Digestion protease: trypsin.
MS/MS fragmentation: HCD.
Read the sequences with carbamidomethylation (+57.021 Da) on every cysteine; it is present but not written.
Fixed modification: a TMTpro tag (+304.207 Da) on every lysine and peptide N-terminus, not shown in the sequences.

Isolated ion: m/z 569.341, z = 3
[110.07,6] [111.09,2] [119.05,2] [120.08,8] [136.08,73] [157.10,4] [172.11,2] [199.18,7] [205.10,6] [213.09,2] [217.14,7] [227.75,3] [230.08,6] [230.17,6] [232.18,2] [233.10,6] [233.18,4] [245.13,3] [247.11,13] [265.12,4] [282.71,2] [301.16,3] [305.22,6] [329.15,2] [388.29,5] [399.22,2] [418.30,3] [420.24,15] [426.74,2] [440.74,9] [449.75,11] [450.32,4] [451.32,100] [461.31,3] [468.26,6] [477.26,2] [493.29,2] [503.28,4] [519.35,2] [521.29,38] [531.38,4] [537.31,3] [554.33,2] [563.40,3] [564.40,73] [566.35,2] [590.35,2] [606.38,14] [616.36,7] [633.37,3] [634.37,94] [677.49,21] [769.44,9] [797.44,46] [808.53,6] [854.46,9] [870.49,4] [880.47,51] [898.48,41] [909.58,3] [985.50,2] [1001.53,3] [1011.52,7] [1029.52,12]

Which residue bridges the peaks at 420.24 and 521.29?
Between the peaks lies a gap of 101.05, matching threonine (T), for which the residue mass is 101.05.

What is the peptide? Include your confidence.
DTLYTMLIK [99%]

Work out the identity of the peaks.
451.32: y(1)
634.37: b(3)
136.08: immonium Y
564.40: y(2)
880.47: b(5)-H2O
797.44: b(4)
898.48: b(5)
521.29: b(2)
677.49: y(3)
420.24: b(1)
606.38: a(3)
247.11: YT-H2O internal
1029.52: b(6)
769.44: a(4)
217.14: ML-CO internal
616.36: b(3)-H2O
1011.52: b(6)-H2O
808.53: y(4)
205.10: TM-CO internal
305.22: intact tag
233.10: TM internal
265.12: YT internal
503.28: b(2)-H2O
870.49: a(5)
909.58: y(5)
245.13: ML internal
1001.53: a(6)
493.29: a(2)
282.71: y(2)²⁺